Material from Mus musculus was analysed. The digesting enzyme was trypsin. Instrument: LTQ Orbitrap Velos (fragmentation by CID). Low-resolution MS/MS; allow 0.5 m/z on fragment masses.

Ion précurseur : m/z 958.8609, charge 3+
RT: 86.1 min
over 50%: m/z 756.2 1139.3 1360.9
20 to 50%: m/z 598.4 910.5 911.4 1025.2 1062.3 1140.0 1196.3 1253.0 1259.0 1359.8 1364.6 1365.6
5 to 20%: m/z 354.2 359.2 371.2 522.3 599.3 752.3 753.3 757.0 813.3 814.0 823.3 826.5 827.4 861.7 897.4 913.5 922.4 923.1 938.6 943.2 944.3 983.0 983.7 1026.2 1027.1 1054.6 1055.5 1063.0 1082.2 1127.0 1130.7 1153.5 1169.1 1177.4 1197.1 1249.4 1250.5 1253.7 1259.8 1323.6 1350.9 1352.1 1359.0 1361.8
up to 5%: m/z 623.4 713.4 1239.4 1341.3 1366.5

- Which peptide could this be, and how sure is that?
  #1 [TMT6plex]-EYTEASPLEDK[TMT6plex]VVELDNIPVR (99%)

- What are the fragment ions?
  y3-NH3 at 354.2, b1 at 359.2, y3 at 371.2, b2 at 522.3, y5 at 598.4, y5 isotope at 599.3, y6 at 713.4, b4 at 752.3, b4 isotope at 753.3, y11++ at 756.2, y12++ at 813.3, b5 at 823.3, y7 at 826.5, y7 isotope at 827.4, b11++ at 861.7, b6 at 910.5, b6 isotope at 911.4, y15++ at 983.0, b14++ at 1025.2, y9 at 1054.6, y9 isotope at 1055.5, y17++ at 1062.3, b16++ at 1139.3, y10 at 1153.5, y19++ at 1177.4, b17++ at 1196.3, b18++ at 1253.0, y20++ at 1259.0, b20++ at 1350.9, b10 at 1364.6, b10 isotope at 1365.6

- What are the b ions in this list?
  b1, b2, b4, b5, b6, b10, b11, b14, b16, b17, b18 and b20.

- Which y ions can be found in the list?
  y3, y5, y6, y7, y9, y10, y11, y12, y15, y17, y19 and y20.